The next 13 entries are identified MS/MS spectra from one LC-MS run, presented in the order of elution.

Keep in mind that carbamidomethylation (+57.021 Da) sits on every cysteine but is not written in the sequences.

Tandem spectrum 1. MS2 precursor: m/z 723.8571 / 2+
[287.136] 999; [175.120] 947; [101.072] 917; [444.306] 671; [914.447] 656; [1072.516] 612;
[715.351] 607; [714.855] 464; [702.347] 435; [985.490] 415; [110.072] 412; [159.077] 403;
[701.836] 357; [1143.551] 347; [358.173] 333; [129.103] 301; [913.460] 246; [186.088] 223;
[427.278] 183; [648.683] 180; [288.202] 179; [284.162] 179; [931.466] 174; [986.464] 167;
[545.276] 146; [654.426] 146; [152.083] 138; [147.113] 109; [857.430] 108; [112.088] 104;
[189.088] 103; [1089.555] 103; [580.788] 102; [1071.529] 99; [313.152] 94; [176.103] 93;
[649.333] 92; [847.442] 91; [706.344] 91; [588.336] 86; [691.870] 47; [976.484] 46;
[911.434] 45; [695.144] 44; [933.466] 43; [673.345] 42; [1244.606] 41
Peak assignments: 101.072 [immonium Q], 112.088 [immonium R-NH3], 159.077 [b2], 175.120 [y1], 186.088 [GQ internal], 287.136 [b3], 288.202 [y2], 358.173 [b4], 427.278 [y3-NH3], 444.306 [y3], 545.276 [y12(2+)], 580.788 [y13(2+)], 673.345 [y15(2+)], 714.855 [parent-H2O(2+)], 715.351 [parent-NH3(2+)], 857.430 [y9-NH3], 913.460 [y10-H2O], 914.447 [y10-NH3], 931.466 [y10], 985.490 [y11-NH3], 1071.529 [y12-H2O], 1072.516 [y12-NH3], 1089.555 [y12], 1143.551 [y13-NH3]
Top hit: TGQASAGGGGSGDRLR
Chance of being right: 0.99
PTMs: none
Precursor error: +1.7 ppm

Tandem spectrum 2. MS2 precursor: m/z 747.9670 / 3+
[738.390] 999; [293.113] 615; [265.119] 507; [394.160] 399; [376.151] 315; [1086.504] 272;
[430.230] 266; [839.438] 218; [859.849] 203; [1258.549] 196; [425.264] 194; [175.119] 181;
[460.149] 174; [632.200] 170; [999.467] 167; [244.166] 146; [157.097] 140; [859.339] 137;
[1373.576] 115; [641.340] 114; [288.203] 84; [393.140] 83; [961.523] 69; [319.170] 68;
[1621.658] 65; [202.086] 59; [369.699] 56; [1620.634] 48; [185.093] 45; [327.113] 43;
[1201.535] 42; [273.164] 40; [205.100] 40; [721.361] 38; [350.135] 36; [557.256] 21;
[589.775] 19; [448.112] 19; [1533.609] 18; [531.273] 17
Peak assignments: 157.097 [PS-CO internal], 175.119 [y1], 185.093 [PS internal], 265.119 [a2], 288.203 [y2], 293.113 [b2], 369.699 [y6(2+)], 376.151 [b3-H2O], 394.160 [b3], 425.264 [y3], 448.112 [CDGD internal], 460.149 [PSCD internal], 632.200 [PSCDGD internal], 641.340 [y5], 721.361 [y6-NH3], 738.390 [y6], 839.438 [y7], 999.467 [y8], 1086.504 [y9], 1201.535 [y10], 1258.549 [y11], 1373.576 [y12], 1533.609 [y13], 1620.634 [y14]
Top hit: YETMPSCDGDSCTPSEHLR
Chance of being right: 0.99
PTMs: only the fixed ones
Precursor error: +0.8 ppm

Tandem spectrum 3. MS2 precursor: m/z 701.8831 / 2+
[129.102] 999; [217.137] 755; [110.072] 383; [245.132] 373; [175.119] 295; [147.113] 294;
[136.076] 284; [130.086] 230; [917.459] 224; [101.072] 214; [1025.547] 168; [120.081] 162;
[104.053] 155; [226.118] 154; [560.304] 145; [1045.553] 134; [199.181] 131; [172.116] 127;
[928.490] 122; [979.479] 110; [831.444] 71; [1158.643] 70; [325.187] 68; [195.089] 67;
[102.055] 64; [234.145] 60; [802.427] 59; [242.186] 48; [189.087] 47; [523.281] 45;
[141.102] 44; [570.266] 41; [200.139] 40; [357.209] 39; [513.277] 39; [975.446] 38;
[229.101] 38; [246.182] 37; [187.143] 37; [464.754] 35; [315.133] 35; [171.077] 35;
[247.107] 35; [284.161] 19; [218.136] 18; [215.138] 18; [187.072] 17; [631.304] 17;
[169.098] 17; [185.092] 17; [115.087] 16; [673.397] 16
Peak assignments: 101.072 [immonium Q], 102.055 [immonium E], 104.053 [immonium M], 129.102 [y1-H2O], 130.086 [y1-NH3], 147.113 [y1], 217.137 [a2], 245.132 [b2], 246.182 [y2], 315.133 [GEQ internal], 523.281 [y9(2+)], 560.304 [y5], 802.427 [y7], 917.459 [y8], 1045.553 [y9], 1158.643 [y10]
Top hit: MIIKDEIGEQVK
Chance of being right: 0.99
PTMs: none
Precursor error: -1.5 ppm

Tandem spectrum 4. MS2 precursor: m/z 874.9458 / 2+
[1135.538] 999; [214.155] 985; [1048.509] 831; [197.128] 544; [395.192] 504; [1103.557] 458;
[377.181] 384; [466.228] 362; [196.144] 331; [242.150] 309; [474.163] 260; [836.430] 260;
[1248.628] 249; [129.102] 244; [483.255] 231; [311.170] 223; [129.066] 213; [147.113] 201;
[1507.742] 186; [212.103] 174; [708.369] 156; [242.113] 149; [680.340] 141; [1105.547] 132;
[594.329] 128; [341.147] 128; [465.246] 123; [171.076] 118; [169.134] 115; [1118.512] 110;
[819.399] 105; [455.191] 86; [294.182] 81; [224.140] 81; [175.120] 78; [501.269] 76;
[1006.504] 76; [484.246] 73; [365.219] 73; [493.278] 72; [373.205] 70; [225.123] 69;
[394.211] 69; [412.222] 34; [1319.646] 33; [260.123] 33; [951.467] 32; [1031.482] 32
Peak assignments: 129.102 [y1-H2O], 147.113 [y1], 214.155 [a2], 224.140 [b2-H2O], 225.123 [b2-NH3], 242.113 [STA-H2O internal], 242.150 [b2], 260.123 [STA internal], 294.182 [y2], 311.170 [b3-H2O], 341.147 [PDQ internal], 365.219 [y3], 412.222 [b4-H2O], 455.191 [PDQN internal], 483.255 [b5-H2O], 484.246 [b5-NH3], 493.278 [y4], 501.269 [b5], 594.329 [y5], 708.369 [y6], 819.399 [y7-NH3], 836.430 [y7], 951.467 [y8], 1031.482 [y9-NH3], 1048.509 [y9], 1118.512 [y10-NH3], 1135.538 [y10], 1248.628 [y11], 1319.646 [y12], 1507.742 [y14]
Top hit: QISTAISPDQNTQAFK
Chance of being right: 0.99
PTMs: none
Precursor error: +1.7 ppm

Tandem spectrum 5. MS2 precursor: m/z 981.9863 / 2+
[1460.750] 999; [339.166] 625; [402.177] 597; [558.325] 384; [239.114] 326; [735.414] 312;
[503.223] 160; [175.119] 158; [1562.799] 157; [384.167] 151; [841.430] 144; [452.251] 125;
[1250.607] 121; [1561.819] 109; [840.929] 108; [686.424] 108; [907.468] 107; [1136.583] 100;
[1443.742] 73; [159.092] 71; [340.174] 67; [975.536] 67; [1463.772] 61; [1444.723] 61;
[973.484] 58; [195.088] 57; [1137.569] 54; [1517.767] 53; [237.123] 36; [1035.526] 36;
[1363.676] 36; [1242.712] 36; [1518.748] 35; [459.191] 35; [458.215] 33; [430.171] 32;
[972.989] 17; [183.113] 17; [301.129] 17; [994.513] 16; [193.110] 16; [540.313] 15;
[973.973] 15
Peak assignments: 175.119 [y1], 237.123 [a2], 239.114 [HT internal], 301.129 [YH internal], 384.167 [b3-H2O], 402.177 [b3], 503.223 [b4], 735.414 [y6], 840.929 [y15-H2O(2+)], 841.430 [y15-NH3(2+)], 907.468 [y8], 972.989 [parent-H2O(2+)], 973.484 [parent-NH3(2+)], 1035.526 [y9], 1136.583 [y10], 1250.607 [y11], 1363.676 [y12], 1443.742 [y13-NH3], 1460.750 [y13], 1561.819 [y14]
Top hit: TYHTPLNTQGDYVNALR
Chance of being right: 0.99
PTMs: none
Precursor error: -0.8 ppm

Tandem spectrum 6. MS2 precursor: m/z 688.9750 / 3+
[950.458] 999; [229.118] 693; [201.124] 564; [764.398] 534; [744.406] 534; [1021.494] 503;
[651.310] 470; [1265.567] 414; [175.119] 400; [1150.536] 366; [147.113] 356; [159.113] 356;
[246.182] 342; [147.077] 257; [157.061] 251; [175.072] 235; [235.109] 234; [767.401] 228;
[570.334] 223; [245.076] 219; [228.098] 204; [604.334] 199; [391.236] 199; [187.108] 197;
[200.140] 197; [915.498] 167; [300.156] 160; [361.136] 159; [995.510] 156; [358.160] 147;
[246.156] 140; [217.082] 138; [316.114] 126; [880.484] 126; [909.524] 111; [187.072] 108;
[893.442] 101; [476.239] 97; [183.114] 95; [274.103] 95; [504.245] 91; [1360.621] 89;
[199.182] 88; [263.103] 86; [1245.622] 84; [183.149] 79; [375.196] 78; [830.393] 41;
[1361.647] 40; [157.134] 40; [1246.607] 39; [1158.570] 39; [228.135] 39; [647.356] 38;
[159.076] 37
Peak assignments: 147.077 [a2], 147.113 [y1], 157.061 [b2-H2O], 175.072 [b2], 228.098 [b3-H2O], 246.182 [y2], 274.103 [SAD internal], 300.156 [ADL internal], 361.136 [b4], 375.196 [y6-H2O(2+)], 476.239 [y4], 604.334 [y5], 767.401 [y6], 880.484 [y7], 995.510 [y8], 1158.570 [y9], 1245.622 [y10], 1360.621 [y11]
Top hit: SSADLACDSYDLYKDDVK
Chance of being right: 0.99
PTMs: only the fixed ones
Precursor error: +1.8 ppm
Protein's organism: Arabidopsis thaliana

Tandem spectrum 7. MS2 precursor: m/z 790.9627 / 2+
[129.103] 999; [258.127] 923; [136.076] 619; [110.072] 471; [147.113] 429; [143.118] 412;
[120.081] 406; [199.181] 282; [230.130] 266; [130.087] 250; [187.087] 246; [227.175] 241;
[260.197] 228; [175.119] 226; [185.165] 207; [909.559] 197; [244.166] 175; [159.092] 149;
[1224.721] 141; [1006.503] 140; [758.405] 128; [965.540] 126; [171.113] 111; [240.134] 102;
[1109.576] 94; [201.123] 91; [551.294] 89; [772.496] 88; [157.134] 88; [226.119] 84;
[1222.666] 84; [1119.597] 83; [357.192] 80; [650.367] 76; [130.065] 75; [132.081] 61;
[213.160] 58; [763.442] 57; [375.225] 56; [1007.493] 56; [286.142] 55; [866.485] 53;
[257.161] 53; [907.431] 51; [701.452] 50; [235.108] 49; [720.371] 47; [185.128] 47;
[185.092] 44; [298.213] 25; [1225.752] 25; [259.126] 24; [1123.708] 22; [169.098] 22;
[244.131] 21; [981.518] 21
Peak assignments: 110.072 [immonium H], 129.103 [y1-H2O], 130.087 [y1-NH3], 147.113 [y1], 159.092 [immonium W], 230.130 [a2], 258.127 [b2], 260.197 [y2], 357.192 [b3], 701.452 [y6], 772.496 [y7], 909.559 [y8], 981.518 [b9], 1109.576 [b10], 1222.666 [b11], 1224.721 [y11]
Top hit: AWVTTLHATQLVLK
Chance of being right: 0.98
PTMs: none
Precursor error: +1.4 ppm
Protein's organism: Arabidopsis thaliana

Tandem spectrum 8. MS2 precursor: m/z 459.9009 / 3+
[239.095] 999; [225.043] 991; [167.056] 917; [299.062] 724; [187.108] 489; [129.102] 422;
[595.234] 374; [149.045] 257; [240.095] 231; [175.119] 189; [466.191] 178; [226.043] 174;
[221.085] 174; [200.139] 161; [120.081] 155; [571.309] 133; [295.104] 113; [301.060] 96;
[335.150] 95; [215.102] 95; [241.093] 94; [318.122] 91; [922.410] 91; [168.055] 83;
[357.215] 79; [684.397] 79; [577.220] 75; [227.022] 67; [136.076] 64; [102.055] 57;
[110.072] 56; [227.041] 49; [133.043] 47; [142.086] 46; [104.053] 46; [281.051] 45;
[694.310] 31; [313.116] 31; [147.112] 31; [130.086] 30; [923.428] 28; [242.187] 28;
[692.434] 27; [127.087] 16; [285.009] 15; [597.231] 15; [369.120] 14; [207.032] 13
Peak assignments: 102.055 [immonium E], 104.053 [immonium M], 133.043 [immonium C(cam)], 175.119 [y1], 187.108 [a2], 215.102 [b2], 318.122 [y2-NH3], 335.150 [y2], 357.215 [LKD internal], 466.191 [y3], 571.309 [b5], 577.220 [y4-H2O], 595.234 [y4], 684.397 [b6], 922.410 [y7]
Top hit: DVLKDLVEMCR
Chance of being right: 0.99
PTMs: only the fixed ones
Precursor error: +1.2 ppm

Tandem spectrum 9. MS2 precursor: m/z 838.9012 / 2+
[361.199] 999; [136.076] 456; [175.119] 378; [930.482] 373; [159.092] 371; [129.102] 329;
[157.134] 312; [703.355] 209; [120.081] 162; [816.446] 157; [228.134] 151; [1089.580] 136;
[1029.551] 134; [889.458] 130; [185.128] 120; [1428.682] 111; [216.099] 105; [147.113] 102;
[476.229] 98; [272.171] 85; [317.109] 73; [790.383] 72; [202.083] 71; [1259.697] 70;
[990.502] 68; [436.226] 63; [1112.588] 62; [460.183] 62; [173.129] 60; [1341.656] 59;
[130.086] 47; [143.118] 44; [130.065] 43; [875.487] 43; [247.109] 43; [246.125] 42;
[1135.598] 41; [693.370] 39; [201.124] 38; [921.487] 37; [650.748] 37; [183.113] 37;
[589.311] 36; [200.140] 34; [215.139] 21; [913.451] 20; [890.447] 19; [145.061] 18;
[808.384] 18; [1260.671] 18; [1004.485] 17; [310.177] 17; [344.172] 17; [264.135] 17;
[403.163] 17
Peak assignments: 145.061 [SG internal], 157.134 [a2], 159.092 [immonium W], 173.129 [IS-CO internal], 175.119 [y1], 183.113 [IS-H2O internal], 185.128 [b2], 200.140 [NL-CO internal], 201.124 [IS internal], 202.083 [SGG internal], 228.134 [NL internal], 317.109 [SGGD internal], 344.172 [y2-NH3], 361.199 [y2], 476.229 [y3], 589.311 [y4], 703.355 [y5], 816.446 [y6], 913.451 [y7-NH3], 930.482 [y7], 1029.551 [y8], 1112.588 [y9-CH4SO], 1341.656 [y12-CH4SO], 1428.682 [y13-CH4SO]
Top hit: AISGGDM(ox)VNLNLDWR
Chance of being right: 0.90
PTMs: oxidation on M7
Precursor error: -6.5 ppm

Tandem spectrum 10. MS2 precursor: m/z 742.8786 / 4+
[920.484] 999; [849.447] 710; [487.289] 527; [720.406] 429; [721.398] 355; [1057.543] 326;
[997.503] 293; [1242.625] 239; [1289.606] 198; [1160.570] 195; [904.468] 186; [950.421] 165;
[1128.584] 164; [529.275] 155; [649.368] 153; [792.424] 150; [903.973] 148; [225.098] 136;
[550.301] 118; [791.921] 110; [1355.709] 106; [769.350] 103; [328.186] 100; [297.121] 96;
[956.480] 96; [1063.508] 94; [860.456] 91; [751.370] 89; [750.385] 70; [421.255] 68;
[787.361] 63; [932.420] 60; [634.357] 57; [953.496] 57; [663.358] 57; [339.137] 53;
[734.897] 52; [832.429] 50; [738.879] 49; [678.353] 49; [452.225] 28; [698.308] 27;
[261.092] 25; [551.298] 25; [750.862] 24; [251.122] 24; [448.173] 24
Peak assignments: 225.098 [SH internal], 297.121 [b3-H2O], 328.186 [VEV internal], 421.255 [y3], 452.225 [SHNL internal], 529.275 [y9(2+)], 550.301 [y4], 649.368 [y5], 678.353 [y12(2+)], 698.308 [b7-H2O], 720.406 [y6], 734.897 [y13(2+)], 750.862 [b14(2+)], 769.350 [b8-H2O], 787.361 [b8], 791.921 [y14(2+)], 792.424 [y14(2+) isotope], 832.429 [y7-NH3], 849.447 [y7], 860.456 [y15(2+)], 903.973 [y16(2+)], 904.468 [y16(2+) isotope], 920.484 [y8], 932.420 [b9-H2O], 950.421 [b9], 953.496 [y17(2+)], 956.480 [b18(2+)], 1057.543 [y9], 1063.508 [b10], 1128.584 [y10], 1160.570 [b22(2+)], 1242.625 [y11], 1355.709 [y12]
Top hit: EGQSGKEAYLVSHNLLNAHAEAVEVFR
Chance of being right: 0.99
PTMs: none
Precursor error: +0.5 ppm

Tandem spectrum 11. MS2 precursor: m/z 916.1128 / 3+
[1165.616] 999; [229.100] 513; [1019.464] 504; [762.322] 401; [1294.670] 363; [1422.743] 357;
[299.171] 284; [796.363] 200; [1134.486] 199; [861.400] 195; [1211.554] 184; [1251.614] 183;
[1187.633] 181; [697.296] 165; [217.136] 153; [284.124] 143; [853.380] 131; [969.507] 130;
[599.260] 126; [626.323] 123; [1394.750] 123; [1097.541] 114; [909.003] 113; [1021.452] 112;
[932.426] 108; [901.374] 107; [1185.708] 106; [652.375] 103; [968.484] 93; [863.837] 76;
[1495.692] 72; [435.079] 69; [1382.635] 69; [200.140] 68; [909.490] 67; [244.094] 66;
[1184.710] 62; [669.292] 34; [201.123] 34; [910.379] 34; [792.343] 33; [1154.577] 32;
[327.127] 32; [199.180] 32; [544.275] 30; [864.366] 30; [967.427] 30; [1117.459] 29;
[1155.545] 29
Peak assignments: 200.140 [y2-H2O], 201.123 [y2-NH3], 217.136 [a2], 284.124 [PGE internal], 626.323 [y11(2+)], 697.296 [b6], 796.363 [b7], 853.380 [b8], 932.426 [b9-H2O], 1097.541 [y9], 1154.577 [y10], 1187.633 [y11-CH4SO], 1211.554 [b11], 1251.614 [y11], 1495.692 [b14]
Top hit: LMEGEHVGPFNLGNPGEFTM(ox)LELAK
Chance of being right: 0.90
PTMs: oxidation on M20
Precursor error: +0.9 ppm

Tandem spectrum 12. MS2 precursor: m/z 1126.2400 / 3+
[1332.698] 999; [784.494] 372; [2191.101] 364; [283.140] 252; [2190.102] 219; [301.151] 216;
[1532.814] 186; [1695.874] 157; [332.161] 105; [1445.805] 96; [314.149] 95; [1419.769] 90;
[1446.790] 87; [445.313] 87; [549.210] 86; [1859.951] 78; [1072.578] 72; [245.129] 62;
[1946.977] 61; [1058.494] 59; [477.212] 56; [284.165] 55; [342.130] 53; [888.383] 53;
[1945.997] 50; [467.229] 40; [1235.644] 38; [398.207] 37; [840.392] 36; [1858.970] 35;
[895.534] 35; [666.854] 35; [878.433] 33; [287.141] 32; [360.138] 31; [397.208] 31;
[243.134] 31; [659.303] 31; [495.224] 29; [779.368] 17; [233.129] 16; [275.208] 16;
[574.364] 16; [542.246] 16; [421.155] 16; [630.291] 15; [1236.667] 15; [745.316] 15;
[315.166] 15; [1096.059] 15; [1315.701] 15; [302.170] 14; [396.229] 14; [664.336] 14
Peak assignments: 243.134 [IE internal], 245.129 [PF internal], 275.208 [y2], 283.140 [b3-H2O], 301.151 [b3], 302.170 [SLT internal], 314.149 [PFS-H2O internal], 315.166 [NSL internal], 332.161 [PFS internal], 342.130 [ETE-H2O internal], 360.138 [ETE internal], 396.229 [b4-H2O], 397.208 [b4-NH3], 421.155 [PYC internal], 445.313 [y4], 495.224 [PFSY internal], 549.210 [PYCQ internal], 666.854 [y11(2+)], 745.316 [PFSYYS internal], 784.494 [y7], 895.534 [y8-NH3], 1072.578 [y9], 1235.644 [y10], 1332.698 [y11], 1532.814 [y13], 1695.874 [y14], 2190.102 [y18], 2191.101 [y18 isotope]
Top hit: VNSLTSIETELPFSYYSLPYCQPLEGIKK
Chance of being right: 0.99
PTMs: only the fixed ones
Precursor error: +1.0 ppm

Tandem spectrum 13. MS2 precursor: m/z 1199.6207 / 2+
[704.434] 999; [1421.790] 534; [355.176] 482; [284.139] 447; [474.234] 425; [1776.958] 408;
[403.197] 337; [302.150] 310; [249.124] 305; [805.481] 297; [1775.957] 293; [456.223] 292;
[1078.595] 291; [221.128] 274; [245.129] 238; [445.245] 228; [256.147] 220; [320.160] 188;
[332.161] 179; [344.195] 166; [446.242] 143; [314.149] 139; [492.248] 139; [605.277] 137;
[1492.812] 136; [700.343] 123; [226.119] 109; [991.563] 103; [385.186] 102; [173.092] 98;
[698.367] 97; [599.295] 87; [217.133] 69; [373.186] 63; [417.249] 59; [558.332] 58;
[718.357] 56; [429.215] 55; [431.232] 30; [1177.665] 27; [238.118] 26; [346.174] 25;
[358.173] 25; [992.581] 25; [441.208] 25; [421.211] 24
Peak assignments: 173.092 [AT internal], 217.133 [PF-CO internal], 221.128 [a2], 245.129 [PF internal], 249.124 [b2], 256.147 [PW-CO internal], 284.139 [PW internal], 302.150 [b3-H2O], 314.149 [PSF-H2O internal], 320.160 [b3], 332.161 [PSF internal], 344.195 [PFV internal], 355.176 [PWA internal], 373.186 [VSW internal], 385.186 [WTP internal], 403.197 [b4-H2O], 421.211 [b4], 431.232 [PFVS internal], 445.245 [PSFL internal], 474.234 [b5-H2O], 492.248 [b5], 558.332 [PSFLL internal], 599.295 [PWAPF internal], 605.277 [b6-H2O], 698.367 [PWAPFV internal], 704.434 [y6], 718.357 [PFVSWT internal], 805.481 [y7], 991.563 [y8], 1078.595 [y9], 1177.665 [y10], 1421.790 [y12], 1492.812 [y13], 1775.957 [y15], 1776.958 [y15 isotope]
Top hit: TFATAMPWAPFVSWTPSFLLK
Chance of being right: 0.99
PTMs: none
Precursor error: +1.5 ppm

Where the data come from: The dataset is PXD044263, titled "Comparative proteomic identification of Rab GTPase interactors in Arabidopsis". In terms of species, the sample is from Arabidopsis thaliana. Experimental condition: strain: Col-0; material: roots; treatment: naphthyl acetic acid; dose: 5 µM; time: 3 days after treatment (17 days growth); medium: 0.3x Murashige and Skoog, 1% sucrose, liquid; extract: anti-GFP co-immunoprecipitation of crosslinked microsomes. The protease used was trypsin. Instrument | Q Exactive.